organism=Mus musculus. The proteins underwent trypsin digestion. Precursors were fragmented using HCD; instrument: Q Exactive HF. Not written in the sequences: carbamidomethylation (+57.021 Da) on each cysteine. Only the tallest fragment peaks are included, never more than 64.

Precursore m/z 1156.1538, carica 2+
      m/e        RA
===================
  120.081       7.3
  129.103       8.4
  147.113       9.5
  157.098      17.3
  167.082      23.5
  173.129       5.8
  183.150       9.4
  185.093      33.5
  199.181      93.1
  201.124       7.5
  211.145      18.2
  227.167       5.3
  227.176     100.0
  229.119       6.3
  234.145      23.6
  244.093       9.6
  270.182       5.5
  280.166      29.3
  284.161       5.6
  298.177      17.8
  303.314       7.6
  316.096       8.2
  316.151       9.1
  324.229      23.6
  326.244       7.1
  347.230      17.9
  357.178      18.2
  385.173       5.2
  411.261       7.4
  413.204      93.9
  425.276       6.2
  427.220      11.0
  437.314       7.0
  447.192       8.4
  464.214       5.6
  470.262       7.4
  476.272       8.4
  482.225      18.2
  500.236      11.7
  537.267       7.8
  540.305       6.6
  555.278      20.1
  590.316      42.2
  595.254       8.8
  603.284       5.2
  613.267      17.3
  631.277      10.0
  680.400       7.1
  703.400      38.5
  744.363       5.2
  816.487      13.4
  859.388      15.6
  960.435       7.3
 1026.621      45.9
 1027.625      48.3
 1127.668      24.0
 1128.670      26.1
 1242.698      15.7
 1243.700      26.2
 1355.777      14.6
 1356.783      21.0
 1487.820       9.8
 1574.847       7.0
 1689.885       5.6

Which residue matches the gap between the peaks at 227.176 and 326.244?
The two peaks differ by 99.068; this matches valine (V), residue mass 99.068.

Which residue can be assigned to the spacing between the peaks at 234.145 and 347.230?
The spacing of 113.085 matches leucine or isoleucine (L/I), whose residue mass is 113.084.

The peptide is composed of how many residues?
21 residues in total.

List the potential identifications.
ILVPSLDSMLDTPLIINELSK
Match confidence: 99%
Alternative assignments: none close

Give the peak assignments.
147.11 y1, 234.15 y2, 347.23 y3, 476.27 y4, 590.32 y5, 703.40 y6, 816.49 y7, 1026.62 y9, 1127.67 y10, 1242.70 y11, 1355.78 y12, 227.18 b2, 326.24 b3, 129.10 y1-H2O, 199.18 a2, 280.17 int. PSL-H2O, 284.16 int. VPS, 298.18 int. PSL, 316.15 int. SLD, 324.23 int. PLI, 357.18 int. INE, 413.20 int. PSLD, 425.28 int. TPLI, 427.22 int. LDTP, 437.31 int. PLII, 447.19 int. LDSM, 470.26 int. IINE, 500.24 int. PSLDS, 631.28 int. PSLDSM, 680.40 int. PLIINE, 1027.63 y9 iso1, 1128.67 y10 iso1, 1356.78 y12 iso1

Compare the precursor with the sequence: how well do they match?
The expected m/z is 1156.1451, making the error +7.5 ppm.

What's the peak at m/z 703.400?
The ion observed at m/z 703.400 is y6. It represents the last 6 residues (INELSK), charge 1+.